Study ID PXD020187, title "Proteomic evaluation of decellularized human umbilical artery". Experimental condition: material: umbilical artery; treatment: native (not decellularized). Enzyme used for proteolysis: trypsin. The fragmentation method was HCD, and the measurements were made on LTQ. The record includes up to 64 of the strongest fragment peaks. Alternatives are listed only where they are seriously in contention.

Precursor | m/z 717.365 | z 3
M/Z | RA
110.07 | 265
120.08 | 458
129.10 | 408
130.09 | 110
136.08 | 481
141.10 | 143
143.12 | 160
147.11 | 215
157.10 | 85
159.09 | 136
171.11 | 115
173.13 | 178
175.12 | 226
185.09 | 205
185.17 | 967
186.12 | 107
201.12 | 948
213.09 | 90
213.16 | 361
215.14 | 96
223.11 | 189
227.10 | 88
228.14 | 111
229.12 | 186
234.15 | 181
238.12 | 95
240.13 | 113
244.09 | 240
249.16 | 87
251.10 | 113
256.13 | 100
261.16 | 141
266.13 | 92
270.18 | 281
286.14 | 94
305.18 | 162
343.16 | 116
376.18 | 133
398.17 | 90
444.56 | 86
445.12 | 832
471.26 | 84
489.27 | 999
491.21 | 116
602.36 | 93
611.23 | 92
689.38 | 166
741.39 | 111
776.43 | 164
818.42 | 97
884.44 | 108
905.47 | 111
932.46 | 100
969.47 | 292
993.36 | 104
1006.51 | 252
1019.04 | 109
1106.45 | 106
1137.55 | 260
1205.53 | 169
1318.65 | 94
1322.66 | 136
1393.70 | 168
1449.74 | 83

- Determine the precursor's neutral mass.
  Subtract 1.00728 from the m/z and multiply the result by 3: 2149.073 Da.

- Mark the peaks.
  {"147.11": "y1 +K", "234.15": "y2 +S", "305.18": "y3 +A", "489.27": "y5 +PS", "689.38": "y7 +SL", "1006.51": "y10 +TES", "1137.55": "y11 +M", "1322.66": "y12 +K(+57.02)", "1393.70": "y13 +A", "969.47": "y18++", "213.16": "b2 +IV", "270.18": "b3 +G", "129.10": "y1-H2O", "130.09": "y1-NH3", "471.26": "y5-H2O", "185.17": "a2", "238.12": "int. PSA-H2O", "256.13": "int. PSA", "286.14": "int. GLD", "343.16": "int. PSAS"}

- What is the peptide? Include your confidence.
  IVGLDQMAK(+57.02)MTESSLPSASK
Probability correct: 90%
Other candidates: nothing close

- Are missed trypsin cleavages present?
  It has none.

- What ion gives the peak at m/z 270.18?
  That peak, m/z 270.18, is b3: the first 3 residues (IVG), charge 1+.

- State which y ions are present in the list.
  y1, y2, y3, y5, y7, y10, y11, y12, y13 and y18.